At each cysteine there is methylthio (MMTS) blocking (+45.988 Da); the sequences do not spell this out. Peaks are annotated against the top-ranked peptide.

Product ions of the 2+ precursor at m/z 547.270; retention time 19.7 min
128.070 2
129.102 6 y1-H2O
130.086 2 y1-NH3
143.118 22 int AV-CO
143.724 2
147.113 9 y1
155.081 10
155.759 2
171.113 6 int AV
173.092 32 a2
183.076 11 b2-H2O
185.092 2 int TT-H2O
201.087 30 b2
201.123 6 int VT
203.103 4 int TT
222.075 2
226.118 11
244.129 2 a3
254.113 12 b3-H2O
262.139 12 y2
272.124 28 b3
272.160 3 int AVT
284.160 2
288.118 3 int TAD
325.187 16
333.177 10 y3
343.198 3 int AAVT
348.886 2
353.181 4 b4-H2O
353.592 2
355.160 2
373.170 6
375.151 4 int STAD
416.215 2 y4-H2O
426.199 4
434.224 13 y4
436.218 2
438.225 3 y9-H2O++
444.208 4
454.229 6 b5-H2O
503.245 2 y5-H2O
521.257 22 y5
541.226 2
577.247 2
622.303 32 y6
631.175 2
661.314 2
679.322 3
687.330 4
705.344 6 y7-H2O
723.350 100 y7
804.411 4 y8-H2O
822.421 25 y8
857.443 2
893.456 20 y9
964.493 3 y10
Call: EAAVTTSTADK [0.99]
Mods: none
Matched intensity: 84%
Cleavages seen: 10 of 10
Protein match: Uncharacterized protein (AXG93_2381s1380, A0A176VQ56)
Protein positions: 3643-3653
Protein's organism: Marchantia polymorpha
Neutral mass: 1092.525 Da
Stretches of unproven order: none

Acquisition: Sample: Marchantia polymorpha. Enzymatic digestion was performed using trypsin. Fragmentation was carried out by HCD, with Orbitrap Exploris 480 as the instrument.